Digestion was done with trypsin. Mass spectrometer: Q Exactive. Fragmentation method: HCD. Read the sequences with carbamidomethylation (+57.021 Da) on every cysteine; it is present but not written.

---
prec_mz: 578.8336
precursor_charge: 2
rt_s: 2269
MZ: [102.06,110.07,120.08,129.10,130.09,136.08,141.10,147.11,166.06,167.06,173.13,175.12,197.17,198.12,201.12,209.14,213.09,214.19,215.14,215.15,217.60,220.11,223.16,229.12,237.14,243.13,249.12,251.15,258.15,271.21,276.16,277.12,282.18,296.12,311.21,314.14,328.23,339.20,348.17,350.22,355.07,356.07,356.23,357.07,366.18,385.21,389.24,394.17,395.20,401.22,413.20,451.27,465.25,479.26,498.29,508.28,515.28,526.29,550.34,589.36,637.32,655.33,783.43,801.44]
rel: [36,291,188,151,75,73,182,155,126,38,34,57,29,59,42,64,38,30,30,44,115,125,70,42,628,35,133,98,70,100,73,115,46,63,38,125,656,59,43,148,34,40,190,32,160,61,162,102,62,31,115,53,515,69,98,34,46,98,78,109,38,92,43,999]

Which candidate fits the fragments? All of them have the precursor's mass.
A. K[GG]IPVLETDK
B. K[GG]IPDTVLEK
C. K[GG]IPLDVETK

Answer: B (K[GG]IPDTVLEK).

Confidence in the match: 0.99
Ions assigned:
E immonium: 102.06
y1-H2O: 129.10
y1-NH3: 130.09
y1: 147.11
a1: 215.15
y2-H2O: 258.15
y2: 276.16
internal-PDT-H2O: 296.12
internal-PDT: 314.14
a2: 328.23
b2-NH3: 339.20
b2: 356.23
y3: 389.24
y7²⁺: 401.22
internal-PDTV: 413.20
internal-PDTVL: 526.29
y5: 589.36
internal-PDTVLE: 655.33
y7-H2O: 783.43
y7: 801.44